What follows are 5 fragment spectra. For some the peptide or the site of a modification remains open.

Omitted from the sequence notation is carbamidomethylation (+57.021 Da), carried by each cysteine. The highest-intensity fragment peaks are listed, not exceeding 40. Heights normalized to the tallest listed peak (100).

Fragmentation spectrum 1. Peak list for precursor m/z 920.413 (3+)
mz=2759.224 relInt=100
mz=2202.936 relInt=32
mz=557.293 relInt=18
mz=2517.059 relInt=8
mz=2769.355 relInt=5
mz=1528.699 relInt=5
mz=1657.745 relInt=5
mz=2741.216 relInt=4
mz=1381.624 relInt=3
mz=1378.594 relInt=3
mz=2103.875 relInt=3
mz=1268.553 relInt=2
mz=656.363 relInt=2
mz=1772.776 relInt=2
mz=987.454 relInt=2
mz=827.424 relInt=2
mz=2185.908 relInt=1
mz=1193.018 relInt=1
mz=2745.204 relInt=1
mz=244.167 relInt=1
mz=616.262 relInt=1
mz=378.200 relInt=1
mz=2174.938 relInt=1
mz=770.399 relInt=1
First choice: YK(hib)DSAQKDDMIFEDCGNVPSEPK (prob. 0.75); else YKDSAQK(hib)DDMIFEDCGNVPSEPK (prob. 0.05)
Positional isomers that this scan does not fully resolve.
Neutral mass: 2758.217 Da
Peak assignments under the best match:
244.167 y2
378.200 b2
557.293 y5
616.262 y11++
656.363 y6
770.399 y7
827.424 y8
987.454 y9
1268.553 b10
1378.594 y12
1381.624 b11
1528.699 b12
1657.745 b13
1772.776 b14
2103.875 b17
2174.938 a18
2185.908 b18-NH3
2202.936 b18
2759.224 p

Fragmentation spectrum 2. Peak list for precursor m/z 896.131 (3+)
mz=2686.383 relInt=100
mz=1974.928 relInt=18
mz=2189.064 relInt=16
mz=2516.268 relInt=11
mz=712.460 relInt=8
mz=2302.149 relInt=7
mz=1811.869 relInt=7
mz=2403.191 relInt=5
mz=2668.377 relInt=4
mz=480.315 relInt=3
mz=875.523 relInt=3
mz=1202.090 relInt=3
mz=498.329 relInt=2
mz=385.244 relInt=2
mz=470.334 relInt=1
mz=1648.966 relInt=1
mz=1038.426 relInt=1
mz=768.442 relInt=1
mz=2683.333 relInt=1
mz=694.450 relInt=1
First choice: GILTLK(gg)YPIEHGIVTNWDDMEK (prob. 0.35)
Neutral mass: 2685.371 Da
Peak assignments:
385.244 b4
470.334 a5
480.315 b5-H2O
498.329 b5
1038.426 y8
1202.090 y19++
1648.966 b14
2189.064 y17
2302.149 y18
2403.191 y19
2516.268 y20
2686.383 p

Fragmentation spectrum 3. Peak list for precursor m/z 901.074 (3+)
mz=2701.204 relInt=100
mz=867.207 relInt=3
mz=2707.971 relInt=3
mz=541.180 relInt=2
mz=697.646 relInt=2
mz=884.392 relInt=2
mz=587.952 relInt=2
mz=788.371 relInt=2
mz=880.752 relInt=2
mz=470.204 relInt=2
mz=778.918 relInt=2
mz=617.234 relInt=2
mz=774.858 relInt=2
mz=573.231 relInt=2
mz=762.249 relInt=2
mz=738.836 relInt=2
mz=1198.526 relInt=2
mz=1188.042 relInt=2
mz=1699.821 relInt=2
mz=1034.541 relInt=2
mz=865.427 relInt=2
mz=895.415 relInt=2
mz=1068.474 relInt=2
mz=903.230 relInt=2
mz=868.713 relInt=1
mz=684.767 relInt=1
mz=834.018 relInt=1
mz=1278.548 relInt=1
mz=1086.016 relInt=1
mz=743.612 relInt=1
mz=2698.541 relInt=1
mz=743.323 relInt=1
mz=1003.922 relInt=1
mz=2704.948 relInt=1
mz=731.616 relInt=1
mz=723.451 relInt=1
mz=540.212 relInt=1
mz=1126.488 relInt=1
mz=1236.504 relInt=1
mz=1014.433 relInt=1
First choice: HM(ox)N(deam)GYGSHTFK(hib)LVNADGEAVYCK (prob. 0.35)
Neutral mass: 2700.200 Da
Peak assignments:
470.204 y3
738.836 b12++
788.371 b13++
1126.488 y10
1699.821 y14
2701.204 p

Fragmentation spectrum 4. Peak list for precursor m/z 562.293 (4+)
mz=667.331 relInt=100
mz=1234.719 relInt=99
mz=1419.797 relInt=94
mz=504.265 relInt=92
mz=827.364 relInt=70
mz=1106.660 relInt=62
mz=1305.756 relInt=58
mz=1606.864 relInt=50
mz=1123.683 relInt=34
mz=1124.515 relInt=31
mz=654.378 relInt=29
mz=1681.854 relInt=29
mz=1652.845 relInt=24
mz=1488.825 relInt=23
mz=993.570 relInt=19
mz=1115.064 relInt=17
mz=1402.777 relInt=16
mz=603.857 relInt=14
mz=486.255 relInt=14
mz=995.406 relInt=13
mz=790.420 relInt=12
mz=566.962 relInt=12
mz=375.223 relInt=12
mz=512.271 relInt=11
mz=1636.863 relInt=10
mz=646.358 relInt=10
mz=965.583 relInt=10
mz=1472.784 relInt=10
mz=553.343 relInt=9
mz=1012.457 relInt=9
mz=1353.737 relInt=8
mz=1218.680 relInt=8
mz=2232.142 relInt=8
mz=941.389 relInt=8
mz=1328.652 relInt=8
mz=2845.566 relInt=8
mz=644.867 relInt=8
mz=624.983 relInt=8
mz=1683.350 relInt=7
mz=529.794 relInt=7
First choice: KLTGIK(hib)HELQANCYEEVK (prob. 0.35)
Neutral mass: 2245.143 Da
Peak assignments:
375.223 y3
486.255 y4-H2O
504.265 y4
644.867 b11-NH3++
667.331 y5
790.420 b13++
827.364 y6
965.583 a8
993.570 b8
995.406 y8-NH3
1012.457 y8
1106.660 b9
1234.719 b10
1305.756 b11
1402.777 b12-NH3
1419.797 b12

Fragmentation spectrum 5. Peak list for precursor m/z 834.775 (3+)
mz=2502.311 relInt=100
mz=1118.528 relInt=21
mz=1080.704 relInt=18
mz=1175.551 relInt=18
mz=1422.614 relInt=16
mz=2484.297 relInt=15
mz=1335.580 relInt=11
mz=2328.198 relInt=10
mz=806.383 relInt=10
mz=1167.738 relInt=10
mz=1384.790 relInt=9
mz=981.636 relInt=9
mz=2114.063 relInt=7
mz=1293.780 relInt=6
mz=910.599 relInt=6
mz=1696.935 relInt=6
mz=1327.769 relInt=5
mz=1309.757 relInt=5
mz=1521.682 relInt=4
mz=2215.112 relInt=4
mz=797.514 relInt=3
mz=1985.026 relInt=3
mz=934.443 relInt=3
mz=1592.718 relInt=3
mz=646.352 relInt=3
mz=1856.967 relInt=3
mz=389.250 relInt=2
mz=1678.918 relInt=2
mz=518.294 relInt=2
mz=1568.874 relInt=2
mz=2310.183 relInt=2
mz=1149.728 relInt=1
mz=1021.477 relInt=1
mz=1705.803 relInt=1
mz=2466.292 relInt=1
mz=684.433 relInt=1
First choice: KLVK(hib)EIIAVSCGPSQCQETIR (prob. 0.90)
Modified residues: hydroxyisobutyrylation on K4
Theoretical neutral mass: 2501.2982 Da
Matched intensity: 93%
Backbone bonds with an ion: 16 of 20
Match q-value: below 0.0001
Neutral mass: 2501.303 Da
Peak assignments:
389.250 y3
518.294 y4
646.352 y5
684.433 b5
797.514 b6
806.383 y6
910.599 b7
934.443 y7
981.636 b8
1021.477 y8
1080.704 b9
1118.528 y9
1149.728 b10-H2O
1167.738 b10
1175.551 y10
1309.757 b11-H2O
1327.769 b11
1335.580 y11
1384.790 b12
1422.614 y12
1521.682 y13
1568.874 b14
1592.718 y14
1678.918 b15-H2O
1696.935 b15
1705.803 y15
1856.967 b16
1985.026 b17
2114.063 b18
2215.112 b19
2310.183 b20-H2O
2328.198 b20
2502.311 p

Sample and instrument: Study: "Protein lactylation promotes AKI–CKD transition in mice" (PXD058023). The sample originates from Mus musculus. Proteolytic enzyme: trypsin. Instrument of acquisition: timsTOF Pro. These are deconvoluted peaks, so an ion of higher charge, the precursor included, can appear at its 1+ m/z.